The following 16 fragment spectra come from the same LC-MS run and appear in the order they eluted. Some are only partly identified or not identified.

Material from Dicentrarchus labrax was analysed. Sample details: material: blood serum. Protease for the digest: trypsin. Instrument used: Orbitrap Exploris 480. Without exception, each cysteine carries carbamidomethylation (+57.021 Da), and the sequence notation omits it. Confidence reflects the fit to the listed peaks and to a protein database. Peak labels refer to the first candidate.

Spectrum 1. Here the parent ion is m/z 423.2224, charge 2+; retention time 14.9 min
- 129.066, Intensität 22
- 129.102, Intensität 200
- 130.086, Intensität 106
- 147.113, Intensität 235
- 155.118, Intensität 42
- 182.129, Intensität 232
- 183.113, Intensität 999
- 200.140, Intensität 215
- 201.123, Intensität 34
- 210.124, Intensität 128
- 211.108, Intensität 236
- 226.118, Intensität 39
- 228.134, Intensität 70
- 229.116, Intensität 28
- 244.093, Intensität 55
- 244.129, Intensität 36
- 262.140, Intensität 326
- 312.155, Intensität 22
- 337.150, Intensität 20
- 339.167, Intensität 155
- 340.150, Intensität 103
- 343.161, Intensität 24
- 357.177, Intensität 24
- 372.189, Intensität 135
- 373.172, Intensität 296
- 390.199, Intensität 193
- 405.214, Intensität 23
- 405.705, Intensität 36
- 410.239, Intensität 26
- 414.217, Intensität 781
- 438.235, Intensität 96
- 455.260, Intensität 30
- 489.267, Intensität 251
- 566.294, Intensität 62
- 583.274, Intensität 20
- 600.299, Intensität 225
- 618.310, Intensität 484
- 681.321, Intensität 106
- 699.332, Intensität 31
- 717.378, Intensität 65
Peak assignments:
y(1) +K: 147.11
y(2) +D: 262.14
y(3) +Q: 390.20
y(4) +V: 489.27
y(5) +E: 618.31
y(6) +V: 717.38
b(2) +QV: 228.13
b(3) +E: 357.18
b(6) +VQD: 699.33
y(1)-H2O: 129.10
y(1)-NH3: 130.09
y(2)-H2O: 244.13
y(3)-H2O: 372.19
y(3)-NH3: 373.17
y(5)-H2O: 600.30
b(2)-H2O: 210.12
b(2)-NH3: 211.11
b(3)-H2O: 339.17
b(3)-NH3: 340.15
b(4)-H2O: 438.24
b(5)-H2O: 566.29
b(6)-H2O: 681.32
a(2): 200.14
p-H2O^2: 414.22
int QD: 244.09
int VQD: 343.16
Candidates, best first:
1. QVEVQDK	99%
Calculated monoisotopic mass: 844.4290 Da
Error: +1.4 ppm
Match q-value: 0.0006

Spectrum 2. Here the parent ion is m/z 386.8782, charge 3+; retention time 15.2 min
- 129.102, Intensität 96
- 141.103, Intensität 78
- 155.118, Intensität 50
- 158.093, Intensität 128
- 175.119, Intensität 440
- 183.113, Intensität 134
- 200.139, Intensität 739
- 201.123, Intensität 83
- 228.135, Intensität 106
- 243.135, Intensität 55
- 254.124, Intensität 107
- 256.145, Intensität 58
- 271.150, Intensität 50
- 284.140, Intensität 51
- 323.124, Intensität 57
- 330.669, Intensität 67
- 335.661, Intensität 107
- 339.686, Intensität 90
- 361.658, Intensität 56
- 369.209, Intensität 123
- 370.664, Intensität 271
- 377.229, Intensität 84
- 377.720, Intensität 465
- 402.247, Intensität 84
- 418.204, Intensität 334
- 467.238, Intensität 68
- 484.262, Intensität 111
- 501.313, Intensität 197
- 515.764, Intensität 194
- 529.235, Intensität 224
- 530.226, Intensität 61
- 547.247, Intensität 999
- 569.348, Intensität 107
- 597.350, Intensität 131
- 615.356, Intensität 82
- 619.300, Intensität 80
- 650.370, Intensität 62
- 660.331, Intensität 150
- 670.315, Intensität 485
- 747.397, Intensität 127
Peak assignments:
y(1) +R: 175.12
y(5): 619.30
y(6) +K: 747.40
y(7)^2 +W: 467.24
y(8)^2 +P: 515.76
y(1)-NH3: 158.09
b(5)-H2O: 650.37
Candidates, best first:
1. KPWKQCGVR	99%
Calculated monoisotopic mass: 1157.6128 Da
Error: -0.0 ppm
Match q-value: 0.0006

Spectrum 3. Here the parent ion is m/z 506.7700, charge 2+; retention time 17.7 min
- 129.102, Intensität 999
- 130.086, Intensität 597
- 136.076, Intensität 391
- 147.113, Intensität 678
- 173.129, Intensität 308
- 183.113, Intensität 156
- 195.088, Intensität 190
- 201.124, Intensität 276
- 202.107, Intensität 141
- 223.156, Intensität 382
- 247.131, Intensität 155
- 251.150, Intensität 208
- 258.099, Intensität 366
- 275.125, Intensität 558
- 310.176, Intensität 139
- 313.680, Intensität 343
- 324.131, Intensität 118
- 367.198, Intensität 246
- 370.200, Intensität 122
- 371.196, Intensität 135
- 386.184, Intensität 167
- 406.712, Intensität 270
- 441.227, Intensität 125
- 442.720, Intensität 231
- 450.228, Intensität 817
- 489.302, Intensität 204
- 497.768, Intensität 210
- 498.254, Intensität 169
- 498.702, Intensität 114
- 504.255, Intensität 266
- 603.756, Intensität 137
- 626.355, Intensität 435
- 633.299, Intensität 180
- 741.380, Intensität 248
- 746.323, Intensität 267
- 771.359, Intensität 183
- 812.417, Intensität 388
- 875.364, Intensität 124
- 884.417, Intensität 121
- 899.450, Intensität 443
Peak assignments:
y(1) +K: 147.11
y(4) +HWR: 626.36
y(4)^2: 313.68
y(5) +D: 741.38
y(5)^2: 371.20
y(6) +A: 812.42
y(6)^2: 406.71
y(7) +S: 899.45
y(7)^2: 450.23
b(2) +LS: 201.12
y(1)-H2O: 129.10
y(1)-NH3: 130.09
y(7)-H2O^2: 441.23
b(2)-H2O: 183.11
a(2): 173.13
p-H2O^2: 497.77
p-NH3^2: 498.25
int ADH: 324.13
Candidates, best first:
1. LSADHWRK	99%
Calculated monoisotopic mass: 1011.5250 Da
Error: +0.4 ppm
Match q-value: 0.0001

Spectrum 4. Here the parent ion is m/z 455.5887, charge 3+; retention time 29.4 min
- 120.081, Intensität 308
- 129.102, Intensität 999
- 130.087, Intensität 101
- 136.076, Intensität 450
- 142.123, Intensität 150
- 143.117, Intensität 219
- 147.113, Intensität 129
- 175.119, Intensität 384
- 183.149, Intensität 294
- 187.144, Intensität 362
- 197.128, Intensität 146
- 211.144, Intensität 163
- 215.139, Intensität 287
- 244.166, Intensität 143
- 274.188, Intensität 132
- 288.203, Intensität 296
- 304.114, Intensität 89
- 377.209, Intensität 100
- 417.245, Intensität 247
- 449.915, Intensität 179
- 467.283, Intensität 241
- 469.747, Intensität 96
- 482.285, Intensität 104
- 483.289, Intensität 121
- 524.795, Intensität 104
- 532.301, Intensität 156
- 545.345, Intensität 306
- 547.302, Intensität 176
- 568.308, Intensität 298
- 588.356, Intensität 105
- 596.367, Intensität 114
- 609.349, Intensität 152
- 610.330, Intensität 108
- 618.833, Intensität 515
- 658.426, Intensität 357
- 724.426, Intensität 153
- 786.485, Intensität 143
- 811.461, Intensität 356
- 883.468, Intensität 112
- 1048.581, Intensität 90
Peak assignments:
y(1) +R: 175.12
y(2) +L: 288.20
y(3) +E: 417.25
y(4) +K: 545.35
y(5) +L: 658.43
y(6) +Q: 786.49
y(7)^2 +F: 467.28
y(8) +D: 1048.58
y(8)^2: 524.80
y(9)^2 +S: 568.31
y(10)^2 +T: 618.83
y(10)-NH3^2: 610.33
p-NH3^3: 449.92
int TSD: 304.11
imm F: 120.08
Candidates, best first:
1. KTSDFQLKELR	99%
Calculated monoisotopic mass: 1363.7460 Da
Error: -1.2 ppm
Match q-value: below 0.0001

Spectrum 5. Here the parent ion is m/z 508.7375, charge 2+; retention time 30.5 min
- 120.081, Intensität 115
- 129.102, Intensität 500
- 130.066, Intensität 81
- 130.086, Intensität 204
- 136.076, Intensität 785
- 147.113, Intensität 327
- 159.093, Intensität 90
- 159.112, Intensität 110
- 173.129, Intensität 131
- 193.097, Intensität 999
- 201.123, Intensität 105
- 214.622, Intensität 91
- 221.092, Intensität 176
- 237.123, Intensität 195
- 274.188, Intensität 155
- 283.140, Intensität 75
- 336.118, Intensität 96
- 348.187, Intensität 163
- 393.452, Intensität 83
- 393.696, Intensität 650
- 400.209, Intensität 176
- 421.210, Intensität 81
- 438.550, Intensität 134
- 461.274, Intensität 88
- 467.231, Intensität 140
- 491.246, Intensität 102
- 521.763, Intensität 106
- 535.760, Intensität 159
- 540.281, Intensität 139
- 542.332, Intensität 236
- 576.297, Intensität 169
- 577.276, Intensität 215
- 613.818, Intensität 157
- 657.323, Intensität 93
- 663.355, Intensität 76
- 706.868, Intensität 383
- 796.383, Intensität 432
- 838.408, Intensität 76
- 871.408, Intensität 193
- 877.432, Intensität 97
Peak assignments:
y(1) +K: 147.11
y(3) +NS: 348.19
y(4) +I: 461.27
y(5) +D: 576.30
y(7) +GY: 796.38
b(2) +GY: 221.09
y(1)-H2O: 129.10
y(1)-NH3: 130.09
a(2): 193.10
int GYD: 336.12
imm Y: 136.08
Candidates, best first:
1. GYGYDINSK	99%
Calculated monoisotopic mass: 1015.4611 Da
Error: -0.6 ppm
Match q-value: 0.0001

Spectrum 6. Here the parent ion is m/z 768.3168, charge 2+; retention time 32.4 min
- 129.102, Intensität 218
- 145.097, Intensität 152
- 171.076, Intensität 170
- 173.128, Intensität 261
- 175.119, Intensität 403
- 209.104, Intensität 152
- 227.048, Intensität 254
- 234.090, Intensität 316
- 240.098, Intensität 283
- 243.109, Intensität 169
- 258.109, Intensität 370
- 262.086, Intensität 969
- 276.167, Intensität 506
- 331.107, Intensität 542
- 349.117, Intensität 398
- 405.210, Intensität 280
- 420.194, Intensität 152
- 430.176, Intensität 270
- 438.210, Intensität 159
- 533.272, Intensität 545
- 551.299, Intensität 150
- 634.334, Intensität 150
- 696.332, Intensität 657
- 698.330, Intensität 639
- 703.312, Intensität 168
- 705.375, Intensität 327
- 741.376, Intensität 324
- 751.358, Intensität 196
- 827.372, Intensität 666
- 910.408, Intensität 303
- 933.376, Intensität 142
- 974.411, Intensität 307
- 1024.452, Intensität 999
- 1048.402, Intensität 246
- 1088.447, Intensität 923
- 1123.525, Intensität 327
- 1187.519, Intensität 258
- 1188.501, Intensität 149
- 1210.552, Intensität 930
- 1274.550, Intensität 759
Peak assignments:
y(1) +R: 175.12
y(2) +T: 276.17
y(3) +E: 405.21
y(4) +Q: 533.27
y(5) +Y: 696.33
y(6) +M: 827.37
y(7) +M(+15.99): 974.41
y(8) +N: 1088.45
y(9) +V: 1187.52
y(10) +S: 1274.55
b(2) +TC: 262.09
b(3) +S: 349.12
y(7)-CH4SO: 910.41
y(8)-CH4SO: 1024.45
y(9)-CH4SO: 1123.53
y(10)-CH4SO: 1210.55
b(3)-H2O: 331.11
b(4)-H2O: 430.18
a(2): 234.09
int QE-H2O: 240.10
int QE: 258.11
Candidates, best first:
1. TCSVNM(+15.99)MYQETR	98%
Calculated monoisotopic mass: 1534.6214 Da
Error: -1.6 ppm
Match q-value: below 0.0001

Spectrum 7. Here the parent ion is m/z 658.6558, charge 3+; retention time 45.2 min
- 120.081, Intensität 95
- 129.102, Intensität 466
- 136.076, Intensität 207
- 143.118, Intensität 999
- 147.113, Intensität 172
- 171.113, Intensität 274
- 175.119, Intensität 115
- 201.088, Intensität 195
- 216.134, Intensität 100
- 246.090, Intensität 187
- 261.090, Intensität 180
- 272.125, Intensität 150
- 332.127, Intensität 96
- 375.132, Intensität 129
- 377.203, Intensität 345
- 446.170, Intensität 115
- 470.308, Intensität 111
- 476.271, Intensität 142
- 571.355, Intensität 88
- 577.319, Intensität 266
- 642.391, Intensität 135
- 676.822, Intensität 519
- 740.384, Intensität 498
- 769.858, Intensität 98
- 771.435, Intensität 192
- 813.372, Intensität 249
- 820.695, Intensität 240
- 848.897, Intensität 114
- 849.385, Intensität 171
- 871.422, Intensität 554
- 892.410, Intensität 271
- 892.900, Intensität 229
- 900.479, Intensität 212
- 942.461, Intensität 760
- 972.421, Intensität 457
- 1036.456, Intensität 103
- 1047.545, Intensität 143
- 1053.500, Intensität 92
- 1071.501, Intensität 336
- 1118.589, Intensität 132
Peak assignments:
y(1) +K: 147.11
b(2)^2 +KK: 129.10
b(9)-H2O: 1118.59
b(14)-NH3^2: 848.90
imm F: 120.08
imm Y: 136.08
Candidates, best first:
1. KKYELLVDM(+15.99)EDFEGNK	60%

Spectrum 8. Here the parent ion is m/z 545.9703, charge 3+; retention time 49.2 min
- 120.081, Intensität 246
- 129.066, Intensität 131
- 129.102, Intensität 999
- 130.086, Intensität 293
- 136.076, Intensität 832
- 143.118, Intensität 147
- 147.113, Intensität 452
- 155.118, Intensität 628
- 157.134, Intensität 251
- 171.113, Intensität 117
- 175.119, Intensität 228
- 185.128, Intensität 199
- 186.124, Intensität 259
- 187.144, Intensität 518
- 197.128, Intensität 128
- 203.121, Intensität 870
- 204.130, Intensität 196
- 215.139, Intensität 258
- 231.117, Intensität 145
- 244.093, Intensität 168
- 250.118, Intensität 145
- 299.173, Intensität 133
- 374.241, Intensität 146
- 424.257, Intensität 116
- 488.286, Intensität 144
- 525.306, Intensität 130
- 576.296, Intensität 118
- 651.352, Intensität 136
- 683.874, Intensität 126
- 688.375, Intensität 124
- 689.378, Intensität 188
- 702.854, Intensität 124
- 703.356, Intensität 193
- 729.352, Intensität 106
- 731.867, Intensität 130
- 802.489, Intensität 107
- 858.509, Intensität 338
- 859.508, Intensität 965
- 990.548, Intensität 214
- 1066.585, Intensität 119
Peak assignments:
y(1) +K: 147.11
y(9): 1066.59
b(2) +LA: 185.13
b(3) +N: 299.17
y(1)-H2O: 129.10
y(1)-NH3: 130.09
a(2): 157.13
imm Y: 136.08
Candidates, best first:
1. LANVATTDADYIKIK	90%
Calculated monoisotopic mass: 1634.8879 Da
Error: +0.7 ppm
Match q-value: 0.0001

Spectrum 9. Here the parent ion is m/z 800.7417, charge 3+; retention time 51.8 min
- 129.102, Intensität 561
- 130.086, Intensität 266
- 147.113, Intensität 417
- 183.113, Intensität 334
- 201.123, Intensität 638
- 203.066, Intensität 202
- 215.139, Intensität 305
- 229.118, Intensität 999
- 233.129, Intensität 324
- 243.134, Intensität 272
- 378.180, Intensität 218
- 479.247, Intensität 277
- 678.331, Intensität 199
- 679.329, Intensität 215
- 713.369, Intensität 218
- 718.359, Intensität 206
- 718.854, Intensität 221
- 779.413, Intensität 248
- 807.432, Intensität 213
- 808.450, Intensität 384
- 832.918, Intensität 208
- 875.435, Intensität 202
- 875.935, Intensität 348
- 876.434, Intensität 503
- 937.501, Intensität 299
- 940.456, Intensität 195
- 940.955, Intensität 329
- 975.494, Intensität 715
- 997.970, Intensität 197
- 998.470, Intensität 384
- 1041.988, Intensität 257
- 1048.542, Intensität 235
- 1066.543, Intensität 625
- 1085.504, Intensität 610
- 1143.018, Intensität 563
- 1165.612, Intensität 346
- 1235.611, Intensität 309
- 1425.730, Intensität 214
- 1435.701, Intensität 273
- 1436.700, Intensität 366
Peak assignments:
y(1) +K: 147.11
y(6): 808.45
y(7) +E: 937.50
y(8) +E: 1066.54
y(9) +V: 1165.61
y(11) +PY: 1425.73
y(11)^2: 713.37
b(2) +LE: 243.13
b(9): 975.49
b(11) +PY: 1235.61
y(1)-H2O: 129.10
y(1)-NH3: 130.09
b(9)-H2O^2: 479.25
b(17)-NH3^2: 998.47
a(2): 215.14
p-CH4SO^3: 779.41
Candidates, best first:
1. LESLRAM(+15.99)ASPYVEEYKEQLK	90%
Calculated monoisotopic mass: 2399.2043 Da
Error: -0.4 ppm
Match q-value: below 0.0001

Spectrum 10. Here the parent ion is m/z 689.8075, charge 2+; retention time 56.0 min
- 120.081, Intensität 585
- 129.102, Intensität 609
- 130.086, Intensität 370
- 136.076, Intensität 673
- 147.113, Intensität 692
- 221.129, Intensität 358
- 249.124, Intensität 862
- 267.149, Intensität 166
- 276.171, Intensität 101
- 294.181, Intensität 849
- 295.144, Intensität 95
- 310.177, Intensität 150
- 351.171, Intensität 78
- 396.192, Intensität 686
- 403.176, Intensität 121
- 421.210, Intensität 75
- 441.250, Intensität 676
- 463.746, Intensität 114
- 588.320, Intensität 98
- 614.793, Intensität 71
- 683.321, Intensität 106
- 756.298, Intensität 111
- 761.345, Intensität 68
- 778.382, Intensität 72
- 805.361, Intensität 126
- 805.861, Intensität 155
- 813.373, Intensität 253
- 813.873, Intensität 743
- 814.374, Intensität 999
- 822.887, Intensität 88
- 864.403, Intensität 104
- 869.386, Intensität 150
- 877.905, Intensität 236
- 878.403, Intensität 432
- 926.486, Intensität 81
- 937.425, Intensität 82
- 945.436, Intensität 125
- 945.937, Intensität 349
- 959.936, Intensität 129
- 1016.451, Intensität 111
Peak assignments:
y(5): 756.30
y(6) +L: 869.39
y(7) +F: 1016.45
imm F: 120.08
imm Y: 136.08
Candidates, best first:
1. FSQFLCEEYR	90%
Calculated monoisotopic mass: 1377.6023 Da
Error: -1.4 ppm
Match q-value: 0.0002

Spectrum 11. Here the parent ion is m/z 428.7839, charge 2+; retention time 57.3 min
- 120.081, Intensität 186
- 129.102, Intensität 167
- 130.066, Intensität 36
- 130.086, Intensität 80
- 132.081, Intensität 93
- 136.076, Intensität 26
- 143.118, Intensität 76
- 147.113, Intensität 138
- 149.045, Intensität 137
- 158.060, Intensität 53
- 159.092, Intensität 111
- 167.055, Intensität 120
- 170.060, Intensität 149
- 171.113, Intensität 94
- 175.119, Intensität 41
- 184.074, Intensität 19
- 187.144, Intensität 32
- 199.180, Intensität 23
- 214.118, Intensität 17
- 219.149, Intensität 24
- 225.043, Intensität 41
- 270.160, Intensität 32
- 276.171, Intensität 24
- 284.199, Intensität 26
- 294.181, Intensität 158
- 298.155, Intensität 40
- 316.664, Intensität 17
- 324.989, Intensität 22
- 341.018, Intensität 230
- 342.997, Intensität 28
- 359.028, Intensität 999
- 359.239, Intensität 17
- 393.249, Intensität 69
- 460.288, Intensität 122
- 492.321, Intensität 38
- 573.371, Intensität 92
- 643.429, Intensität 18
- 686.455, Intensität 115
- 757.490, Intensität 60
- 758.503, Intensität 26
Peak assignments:
y(1) +R: 175.12
y(3) +AL: 359.24
y(4) +T: 460.29
y(5) +L: 573.37
y(6) +L: 686.46
y(7) +A: 757.49
b(2) +VA: 171.11
b(3) +L: 284.20
a(2): 143.12
Candidates, best first:
1. VALLTALR	99%
Calculated monoisotopic mass: 855.5542 Da
Error: -1.1 ppm
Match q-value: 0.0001

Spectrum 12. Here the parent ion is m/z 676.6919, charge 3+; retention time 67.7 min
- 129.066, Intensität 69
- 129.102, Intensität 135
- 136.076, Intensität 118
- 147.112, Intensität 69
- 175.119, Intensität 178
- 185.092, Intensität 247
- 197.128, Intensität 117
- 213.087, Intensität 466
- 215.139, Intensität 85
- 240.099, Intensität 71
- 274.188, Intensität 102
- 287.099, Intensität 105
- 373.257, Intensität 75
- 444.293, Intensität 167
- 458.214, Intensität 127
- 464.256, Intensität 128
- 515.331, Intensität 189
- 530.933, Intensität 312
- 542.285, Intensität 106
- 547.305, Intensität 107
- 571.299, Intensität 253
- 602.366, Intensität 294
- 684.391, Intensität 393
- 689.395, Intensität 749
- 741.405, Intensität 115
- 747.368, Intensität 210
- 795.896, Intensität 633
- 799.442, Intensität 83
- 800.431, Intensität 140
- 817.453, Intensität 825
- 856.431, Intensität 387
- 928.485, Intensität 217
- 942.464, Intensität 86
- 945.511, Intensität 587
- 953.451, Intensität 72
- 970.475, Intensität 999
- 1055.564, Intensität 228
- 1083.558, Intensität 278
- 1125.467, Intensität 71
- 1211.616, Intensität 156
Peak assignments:
y(1) +R: 175.12
y(2) +V: 274.19
y(3) +V: 373.26
y(4) +A: 444.29
y(5) +A: 515.33
y(6) +S: 602.37
y(7) +S: 689.40
y(8) +Q: 817.45
y(9) +Q: 945.51
b(3) +RWD: 458.21
b(4) +L: 571.30
b(6) +LG: 741.41
b(7) +D: 856.43
b(8) +N: 970.48
b(9) +I: 1083.56
b(9)^2: 542.29
b(10) +Q: 1211.62
y(8)-H2O: 799.44
y(8)-NH3: 800.43
y(9)-NH3: 928.49
y(9)-H2O^2: 464.26
b(8)-NH3: 953.45
a(9): 1055.56
int GDN: 287.10
Candidates, best first:
1. RWDLLGDNIQQSSAAVVR	99%
Calculated monoisotopic mass: 2027.0548 Da
Error: -0.5 ppm
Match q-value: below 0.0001

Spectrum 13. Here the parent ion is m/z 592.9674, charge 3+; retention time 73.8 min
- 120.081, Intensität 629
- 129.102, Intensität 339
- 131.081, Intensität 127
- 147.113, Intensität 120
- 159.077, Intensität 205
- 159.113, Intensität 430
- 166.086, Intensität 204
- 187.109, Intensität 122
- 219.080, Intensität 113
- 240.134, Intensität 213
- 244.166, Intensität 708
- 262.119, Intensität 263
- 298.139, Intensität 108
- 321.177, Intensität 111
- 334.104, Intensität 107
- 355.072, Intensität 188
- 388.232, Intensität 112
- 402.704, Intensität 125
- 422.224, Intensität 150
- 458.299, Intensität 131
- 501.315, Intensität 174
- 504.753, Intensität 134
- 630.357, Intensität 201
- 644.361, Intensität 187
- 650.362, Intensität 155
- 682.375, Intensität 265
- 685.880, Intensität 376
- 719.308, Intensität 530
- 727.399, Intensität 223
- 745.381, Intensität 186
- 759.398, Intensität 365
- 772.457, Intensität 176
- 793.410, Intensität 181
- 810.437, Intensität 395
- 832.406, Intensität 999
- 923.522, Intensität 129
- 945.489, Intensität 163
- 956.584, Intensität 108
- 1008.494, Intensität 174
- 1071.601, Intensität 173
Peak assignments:
y(3) +NVR: 388.23
y(4) +L: 501.32
y(5) +E: 630.36
y(6) +D: 745.38
b(6): 719.31
b(7) +L: 832.41
b(8) +L: 945.49
imm F: 120.08
Candidates, best first:
1. NGRFEDLLSDELNVR	99%
Calculated monoisotopic mass: 1775.8802 Da
Error: +0.1 ppm
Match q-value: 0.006
Likely also present: ASVM(+15.99)ADIDALKADITPK [z=3] - y(1) 147.11, b(2) 159.08, y(2) 244.17, y(4) 458.30, y(6) 644.36, y(7) 772.46, y(9) 956.58, y(10) 1071.60

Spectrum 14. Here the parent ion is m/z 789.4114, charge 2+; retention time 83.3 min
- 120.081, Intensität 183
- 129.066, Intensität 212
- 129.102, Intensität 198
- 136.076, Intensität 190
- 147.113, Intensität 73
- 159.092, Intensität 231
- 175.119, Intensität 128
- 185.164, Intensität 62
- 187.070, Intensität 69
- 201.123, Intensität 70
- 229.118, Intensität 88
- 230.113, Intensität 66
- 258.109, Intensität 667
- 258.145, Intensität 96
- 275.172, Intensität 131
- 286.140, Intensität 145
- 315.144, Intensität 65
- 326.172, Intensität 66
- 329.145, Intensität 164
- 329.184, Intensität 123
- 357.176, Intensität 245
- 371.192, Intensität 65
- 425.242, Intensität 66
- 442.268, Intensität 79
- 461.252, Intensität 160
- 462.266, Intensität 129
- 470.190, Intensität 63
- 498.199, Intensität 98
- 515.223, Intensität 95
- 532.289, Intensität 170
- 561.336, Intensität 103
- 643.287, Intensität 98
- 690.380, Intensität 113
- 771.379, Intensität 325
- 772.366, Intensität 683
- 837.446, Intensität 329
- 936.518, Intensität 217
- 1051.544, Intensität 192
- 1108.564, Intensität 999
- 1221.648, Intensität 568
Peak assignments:
y(1) +R: 175.12
y(4) +SSI: 462.27
y(5) +V: 561.34
y(6) +E: 690.38
y(7) +F: 837.45
y(8) +V: 936.52
y(9) +D: 1051.54
y(10) +G: 1108.56
y(11) +L: 1221.65
b(2) +AG: 129.07
b(3) +E: 258.11
b(4) +V: 357.18
a(3): 230.11
a(4): 329.18
int GE: 187.07
int SI: 201.12
int EV: 229.12
int GEV: 286.14
imm F: 120.08
Candidates, best first:
1. AGEVLGDVFEVSSIR	99%
Calculated monoisotopic mass: 1576.8097 Da
Error: -0.9 ppm
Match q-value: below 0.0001

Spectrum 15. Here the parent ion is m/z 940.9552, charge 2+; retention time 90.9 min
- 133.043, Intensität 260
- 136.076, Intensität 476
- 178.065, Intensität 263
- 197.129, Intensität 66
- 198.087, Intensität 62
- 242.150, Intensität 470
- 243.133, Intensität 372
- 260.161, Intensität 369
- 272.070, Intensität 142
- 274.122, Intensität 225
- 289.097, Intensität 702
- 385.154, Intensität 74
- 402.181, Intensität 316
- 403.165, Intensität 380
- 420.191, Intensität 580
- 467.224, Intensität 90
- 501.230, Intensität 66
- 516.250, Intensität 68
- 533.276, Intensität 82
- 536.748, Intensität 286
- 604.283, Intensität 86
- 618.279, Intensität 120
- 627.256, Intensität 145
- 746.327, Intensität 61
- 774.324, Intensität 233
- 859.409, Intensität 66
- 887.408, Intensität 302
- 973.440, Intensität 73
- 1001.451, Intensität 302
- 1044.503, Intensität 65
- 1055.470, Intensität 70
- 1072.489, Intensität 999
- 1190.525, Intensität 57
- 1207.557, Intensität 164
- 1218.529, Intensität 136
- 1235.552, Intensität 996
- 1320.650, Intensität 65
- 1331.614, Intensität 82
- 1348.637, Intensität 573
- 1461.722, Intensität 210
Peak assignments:
y(2) +QL: 260.16
y(3) +C: 420.19
y(4) +I: 533.28
b(4): 467.22
b(5) +C: 627.26
b(6) +F: 774.32
b(7) +L: 887.41
b(8) +N: 1001.45
b(8)^2: 501.23
b(9) +A: 1072.49
b(9)^2: 536.75
b(10) +Y: 1235.55
b(10)^2: 618.28
b(11) +I: 1348.64
b(12) +I: 1461.72
y(2)-H2O: 242.15
y(2)-NH3: 243.13
y(3)-H2O: 402.18
y(3)-NH3: 403.17
y(4)-NH3: 516.25
b(9)-NH3: 1055.47
b(10)-NH3: 1218.53
b(11)-NH3: 1331.61
a(6): 746.33
a(7): 859.41
a(10): 1207.56
a(11): 1320.65
int IC: 274.12
int CQ: 289.10
imm C(cam): 133.04
imm Y: 136.08
Candidates, best first:
1. VTHECFLNAYIICQL	99%
Calculated monoisotopic mass: 1879.8961 Da
Error: -0.1 ppm
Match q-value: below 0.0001

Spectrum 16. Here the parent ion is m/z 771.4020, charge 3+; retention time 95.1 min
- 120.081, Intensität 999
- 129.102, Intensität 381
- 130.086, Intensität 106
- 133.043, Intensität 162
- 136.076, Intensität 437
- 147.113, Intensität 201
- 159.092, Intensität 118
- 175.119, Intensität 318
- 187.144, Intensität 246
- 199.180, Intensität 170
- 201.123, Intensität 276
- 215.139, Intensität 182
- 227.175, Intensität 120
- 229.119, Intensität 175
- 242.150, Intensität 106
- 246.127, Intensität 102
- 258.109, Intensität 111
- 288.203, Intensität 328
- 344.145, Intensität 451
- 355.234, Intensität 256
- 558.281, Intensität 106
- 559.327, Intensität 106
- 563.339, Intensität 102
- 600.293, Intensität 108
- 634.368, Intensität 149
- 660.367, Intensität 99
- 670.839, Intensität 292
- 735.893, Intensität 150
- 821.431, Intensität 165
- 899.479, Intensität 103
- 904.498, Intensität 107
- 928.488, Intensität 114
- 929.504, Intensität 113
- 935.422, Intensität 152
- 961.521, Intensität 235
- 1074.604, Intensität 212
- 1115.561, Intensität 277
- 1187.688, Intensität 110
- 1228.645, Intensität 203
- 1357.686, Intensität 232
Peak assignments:
y(1) +R: 175.12
y(2) +L: 288.20
y(5) +AFQ: 634.37
y(7) +QH: 899.48
y(9) +SE: 1115.56
y(10) +L: 1228.65
y(11) +E: 1357.69
y(12)^2 +L: 735.89
y(16)^2: 928.49
b(2) +ID: 229.12
b(3) +D: 344.15
b(5) +LT: 558.28
y(11)-NH3^2: 670.84
a(2): 201.12
int LT-CO: 187.14
int LL-CO: 199.18
int LT: 215.14
int LL: 227.18
int QL: 242.15
int EQ: 258.11
imm F: 120.08
Candidates, best first:
1. IDDLTNGLLELSEQHAFQLR	99%
Calculated monoisotopic mass: 2311.1808 Da
Error: +1.4 ppm
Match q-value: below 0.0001